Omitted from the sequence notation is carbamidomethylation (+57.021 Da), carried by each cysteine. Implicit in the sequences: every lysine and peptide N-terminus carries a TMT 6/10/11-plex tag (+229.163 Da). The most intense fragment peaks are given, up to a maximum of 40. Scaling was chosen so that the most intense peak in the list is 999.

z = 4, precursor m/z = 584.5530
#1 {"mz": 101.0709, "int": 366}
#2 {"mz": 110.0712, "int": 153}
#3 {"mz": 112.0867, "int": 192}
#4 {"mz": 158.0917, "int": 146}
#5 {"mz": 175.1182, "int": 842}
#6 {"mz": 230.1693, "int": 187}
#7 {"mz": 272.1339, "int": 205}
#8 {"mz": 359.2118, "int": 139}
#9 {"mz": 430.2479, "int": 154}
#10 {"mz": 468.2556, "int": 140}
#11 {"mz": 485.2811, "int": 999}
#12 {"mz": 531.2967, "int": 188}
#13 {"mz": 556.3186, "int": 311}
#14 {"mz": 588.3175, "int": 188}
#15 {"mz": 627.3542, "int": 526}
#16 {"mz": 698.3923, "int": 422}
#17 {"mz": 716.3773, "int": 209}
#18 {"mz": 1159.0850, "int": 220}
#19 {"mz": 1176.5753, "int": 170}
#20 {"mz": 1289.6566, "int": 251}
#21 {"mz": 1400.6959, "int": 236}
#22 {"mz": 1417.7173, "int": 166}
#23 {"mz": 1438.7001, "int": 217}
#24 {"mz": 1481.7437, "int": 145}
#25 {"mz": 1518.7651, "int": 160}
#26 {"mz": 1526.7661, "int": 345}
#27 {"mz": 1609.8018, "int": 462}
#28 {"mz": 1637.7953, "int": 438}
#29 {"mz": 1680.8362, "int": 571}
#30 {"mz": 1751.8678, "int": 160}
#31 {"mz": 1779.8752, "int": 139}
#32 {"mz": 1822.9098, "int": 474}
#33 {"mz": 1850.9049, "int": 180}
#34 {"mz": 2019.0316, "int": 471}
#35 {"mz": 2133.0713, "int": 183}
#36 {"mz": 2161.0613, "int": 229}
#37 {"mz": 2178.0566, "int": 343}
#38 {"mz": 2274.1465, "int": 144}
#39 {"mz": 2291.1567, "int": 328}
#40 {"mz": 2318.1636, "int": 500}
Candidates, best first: unidentified
Measured neutral mass: 2334.183 Da

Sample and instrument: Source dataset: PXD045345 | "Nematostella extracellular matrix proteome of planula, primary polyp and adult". The sample under study is from Nematostella vectensis. Conditions of this sample: material: decellularized mesoglea (extracellular matrix). Enzymatic digestion was performed using trypsin. MS used: Q Exactive.